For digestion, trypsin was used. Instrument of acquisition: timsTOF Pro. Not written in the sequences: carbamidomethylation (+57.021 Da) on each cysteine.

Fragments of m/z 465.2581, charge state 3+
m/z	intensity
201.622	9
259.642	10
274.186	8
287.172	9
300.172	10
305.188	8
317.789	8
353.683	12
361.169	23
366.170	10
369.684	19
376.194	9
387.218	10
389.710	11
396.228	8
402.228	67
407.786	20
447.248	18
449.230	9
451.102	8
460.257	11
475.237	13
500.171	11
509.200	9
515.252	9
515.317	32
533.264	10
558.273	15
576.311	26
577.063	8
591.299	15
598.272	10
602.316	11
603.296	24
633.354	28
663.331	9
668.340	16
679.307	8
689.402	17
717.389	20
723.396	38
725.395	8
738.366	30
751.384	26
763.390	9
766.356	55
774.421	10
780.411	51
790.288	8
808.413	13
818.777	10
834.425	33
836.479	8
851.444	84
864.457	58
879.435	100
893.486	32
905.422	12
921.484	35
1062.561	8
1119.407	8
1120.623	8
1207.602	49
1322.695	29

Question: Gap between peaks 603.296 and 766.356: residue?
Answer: Gap 163.060: tyrosine (Y), residue mass 163.063.

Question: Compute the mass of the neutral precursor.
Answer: Subtract 1.00728 from the m/z and multiply the result by 3: 1392.752 Da.

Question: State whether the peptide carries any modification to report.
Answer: None to report.

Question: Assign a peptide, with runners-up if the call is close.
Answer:
1. AGFGRNYLIPTGK (prob. 99%)

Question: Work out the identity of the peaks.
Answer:
mz,ion
305.188,y3
402.228,y4
201.622,y4++
515.317,y5
633.354,y11++
603.296,b6
766.356,b7
879.435,b8
287.172,y3-H2O
738.366,a7
851.444,a8
475.237,internal-FGRN

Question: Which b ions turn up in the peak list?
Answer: b6, b7 and b8.

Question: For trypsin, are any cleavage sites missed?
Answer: After R5; 1 in total.

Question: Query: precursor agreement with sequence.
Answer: The computed m/z is 465.2577; the error is therefore +0.8 ppm.

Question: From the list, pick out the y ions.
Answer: y3, y4, y5 and y11.